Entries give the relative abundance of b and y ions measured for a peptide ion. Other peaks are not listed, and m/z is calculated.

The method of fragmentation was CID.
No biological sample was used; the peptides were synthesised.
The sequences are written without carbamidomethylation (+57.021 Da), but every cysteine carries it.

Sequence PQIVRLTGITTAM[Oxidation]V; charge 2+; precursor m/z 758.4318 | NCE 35
-----
{226.1186, 16} (b2)
{265.1216, 100} (y2)
{336.1588, 69} (y3)
{339.2027, 25} (b3)
{404.7556, 2} (b7++)
{433.2664, 4} (b8++)
{437.2065, 50} (y4)
{438.2711, 34} (b4)
{489.8084, 10} (b9++)
{538.2542, 335} (y5)
{540.3322, 24} (b10++)
{589.3341, 2} (y11++)
{590.8561, 14} (b11++)
{594.3722, 63} (b5)
{626.3746, 86} (b12++)
{651.3382, 33} (y6)
{699.8923, 384} (b13++)
{707.4563, 96} (b6)
{708.3597, 181} (y7)
{808.5040, 211} (b7)
{809.4073, 129} (y8)
{865.5254, 70} (b8)
{922.4914, 24} (y9)
{978.6095, 999} (b9)
{1078.5925, 57} (y10)
{1079.6571, 207} (b10)
{1177.6609, 37} (y11)
{1180.7048, 103} (b11)
{1251.7419, 238} (b12)
{1290.7450, 61} (y12)
{1398.7773, 1} (b13)
{1418.8036, 2} (y13)
-----

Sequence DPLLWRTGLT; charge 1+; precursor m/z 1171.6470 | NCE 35
-----
{326.1711, 1} (b3)
{391.2187, 1} (y4)
{439.2551, 9} (b4)
{547.3198, 11} (y5)
{625.3344, 10} (b5)
{733.3992, 18} (y6)
{781.4355, 19} (b6)
{846.4832, 19} (y7)
{882.4832, 7} (b7)
{939.5047, 8} (b8)
{959.5673, 87} (y8)
{1056.6200, 999} (y9)
-----

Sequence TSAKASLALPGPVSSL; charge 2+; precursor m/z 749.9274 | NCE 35
-----
{219.1339, 1} (y2)
{260.1241, 1} (b3)
{306.1660, 10} (y3)
{388.2191, 8} (b4)
{405.2344, 2} (y4)
{422.2504, 3} (b9++)
{459.2562, 11} (b5)
{499.2875, 7} (b11++)
{502.2871, 31} (y5)
{546.2882, 26} (b6)
{559.3086, 29} (y6)
{597.3481, 24} (b13++)
{620.3690, 27} (y13++)
{640.8641, 31} (b14++)
{655.8876, 61} (y14++)
{656.3614, 999} (y7)
{659.3723, 99} (b7)
{684.3801, 82} (b15++)
{699.4036, 18} (y15++)
{730.4094, 284} (b8)
{769.4454, 319} (y8)
{840.4825, 77} (y9)
{843.4935, 910} (b9)
{940.5462, 27} (b10)
{953.5666, 34} (y10)
{997.5677, 28} (b11)
{1040.5986, 20} (y11)
{1094.6205, 4} (b12)
{1111.6357, 22} (y12)
{1193.6888, 49} (b13)
{1239.7307, 8} (y13)
{1280.7208, 6} (b14)
{1310.7678, 2} (y14)
{1367.7529, 1} (b15)
{1397.7998, 1} (y15)
-----

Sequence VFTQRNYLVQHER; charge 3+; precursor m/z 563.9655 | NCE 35
-----
{175.1190, 28} (y1)
{221.1139, 30} (y3++)
{247.1441, 49} (b2)
{285.1432, 11} (y4++)
{304.1616, 51} (y2)
{334.6774, 50} (y5++)
{348.1918, 15} (b3)
{391.2194, 36} (y6++)
{441.2205, 236} (y3)
{455.2325, 92} (b7++)
{476.2504, 12} (b4)
{511.7745, 100} (b8++)
{529.7725, 20} (y8++)
{561.3087, 6} (b9++)
{569.2791, 66} (y4)
{607.8231, 32} (y9++)
{625.3380, 25} (b10++)
{632.3515, 15} (b5)
{668.3475, 318} (y5)
{671.8524, 112} (y10++)
{722.3762, 999} (y11++)
{746.3944, 23} (b6)
{758.3888, 51} (b12++)
{781.4315, 95} (y6)
{795.9104, 183} (y12++)
{909.4577, 68} (b7)
{944.4948, 7} (y7)
{1022.5418, 92} (b8)
{1058.5377, 1} (y8)
{1121.6102, 38} (b9)
{1249.6688, 19} (b10)
-----

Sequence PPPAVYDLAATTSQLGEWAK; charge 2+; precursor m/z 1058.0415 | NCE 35
-----
{363.2027, 95} (b4)
{404.2292, 171} (y3)
{462.2711, 191} (b5)
{533.2719, 56} (y4)
{590.2933, 249} (y5)
{596.3038, 9} (y11++)
{625.3344, 263} (b6)
{631.8224, 27} (y12++)
{688.3644, 16} (y13++)
{703.3774, 183} (y6)
{740.3614, 741} (b7)
{827.4096, 48} (y15++)
{831.4359, 207} (y7)
{853.4454, 120} (b8)
{876.9438, 54} (y16++)
{912.4623, 50} (y17++)
{918.4680, 331} (y8)
{924.4825, 340} (b9)
{995.5197, 368} (b10)
{1019.5156, 375} (y9)
{1096.5674, 111} (b11)
{1120.5634, 516} (y10)
{1191.6005, 764} (y11)
{1197.6150, 73} (b12)
{1262.6376, 559} (y12)
{1284.6471, 93} (b13)
{1375.7216, 999} (y13)
{1412.7056, 112} (b14)
{1490.7485, 260} (y14)
{1525.7897, 130} (b15)
{1582.8112, 34} (b16)
{1653.8119, 386} (y15)
{1711.8538, 187} (b17)
{1752.8802, 96} (y16)
{1823.9174, 20} (y17)
{1897.9331, 39} (b18)
{1920.9702, 232} (y18)
{1968.9702, 29} (b19)
-----

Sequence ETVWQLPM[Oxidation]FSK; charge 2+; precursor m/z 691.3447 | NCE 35
-----
{231.0975, 9} (b2)
{234.1448, 50} (y2)
{313.1544, 40} (y5++)
{330.1660, 95} (b3)
{381.2133, 54} (y3)
{516.2453, 113} (b4)
{526.7653, 346} (y8++)
{528.2487, 100} (y4)
{576.2995, 148} (y9++)
{625.3014, 999} (y5)
{644.3038, 110} (b5)
{738.3855, 507} (y6)
{757.3879, 230} (b6)
{854.4407, 48} (b7)
{866.4440, 423} (y7)
{1001.4761, 19} (b8)
{1052.5233, 274} (y8)
{1148.5444, 62} (b9)
{1151.5918, 35} (y9)
{1235.5765, 44} (b10)
{1252.6394, 7} (y10)
-----

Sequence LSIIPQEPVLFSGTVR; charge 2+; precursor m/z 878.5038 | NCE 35
-----
{274.1874, 1} (y2)
{314.2074, 44} (b3)
{375.2350, 2} (y3)
{427.2915, 81} (b4)
{432.2565, 8} (y4)
{439.7584, 1} (y8++)
{488.2847, 2} (y9++)
{519.2885, 37} (y5)
{524.3442, 3} (b5)
{552.8060, 2} (y10++)
{616.8353, 3} (y11++)
{652.4028, 8} (b6)
{665.3617, 999} (y12++)
{721.9037, 148} (y13++)
{778.4457, 8} (y14++)
{779.4410, 28} (y7)
{781.4454, 48} (b7)
{821.9618, 4} (y15++)
{878.4982, 1} (b8)
{878.5094, 1} (y8)
{975.5622, 233} (y9)
{977.5666, 13} (b9)
{1090.6506, 14} (b10)
{1104.6047, 81} (y10)
{1232.6633, 20} (y11)
{1237.7191, 16} (b11)
{1324.7511, 4} (b12)
{1329.7162, 743} (y12)
{1381.7726, 1} (b13)
{1442.8002, 10} (y13)
{1482.8203, 1} (b14)
{1555.8843, 1} (y14)
{1581.8887, 4} (b15)
{1642.9163, 1} (y15)
-----

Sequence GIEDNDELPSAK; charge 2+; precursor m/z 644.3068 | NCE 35
-----
{218.1499, 14} (y2)
{300.1554, 22} (b3)
{305.1819, 33} (y3)
{380.1978, 1} (y7++)
{402.2347, 999} (y4)
{415.1823, 21} (b4)
{437.2193, 6} (y8++)
{494.7327, 1} (y9++)
{515.3188, 121} (y5)
{529.2253, 52} (b5)
{559.2540, 352} (y10++)
{615.7961, 56} (y11++)
{759.3883, 67} (y7)
{773.2948, 36} (b7)
{873.4312, 79} (y8)
{886.3788, 487} (b8)
{983.4316, 19} (b9)
{988.4582, 168} (y9)
{1070.4636, 24} (b10)
{1117.5007, 123} (y10)
{1141.5007, 60} (b11)
-----

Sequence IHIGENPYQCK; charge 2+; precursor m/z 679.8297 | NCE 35
-----
{251.1503, 502} (b2)
{275.6528, 1} (b5++)
{307.1435, 79} (y2)
{348.1627, 1} (y5++)
{364.2343, 347} (b3)
{381.2007, 2} (b7++)
{405.1842, 2} (y6++)
{421.2558, 24} (b4)
{435.2020, 27} (y3)
{498.2162, 2} (y8++)
{526.7616, 6} (b9++)
{550.2984, 106} (b5)
{554.7582, 33} (y9++)
{598.2654, 23} (y4)
{606.7770, 15} (b10++)
{623.2877, 601} (y10++)
{664.3413, 138} (b6)
{695.3181, 209} (y5)
{761.3940, 13} (b7)
{809.3610, 181} (y6)
{924.4574, 53} (b8)
{938.4036, 74} (y7)
{995.4251, 832} (y8)
{1052.5160, 121} (b9)
{1108.5092, 999} (y9)
{1212.5466, 30} (b10)
{1245.5681, 3} (y10)
-----

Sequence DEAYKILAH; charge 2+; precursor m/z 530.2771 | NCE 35
-----
{156.0768, 250} (y1)
{227.1139, 203} (y2)
{227.1446, 203} (y4++)
{245.0768, 543} (b2)
{291.1921, 36} (y5++)
{304.1397, 12} (b5++)
{316.1139, 381} (b3)
{340.1979, 127} (y3)
{372.7238, 66} (y6++)
{408.2423, 999} (y7++)
{417.2238, 16} (b7++)
{453.2820, 321} (y4)
{472.7636, 607} (y8++)
{479.1772, 150} (b4)
{581.3770, 492} (y5)
{607.2722, 51} (b5)
{720.3563, 122} (b6)
{744.4403, 535} (y6)
{815.4774, 450} (y7)
{833.4404, 209} (b7)
{904.4775, 659} (b8)
{944.5200, 7} (y8)
-----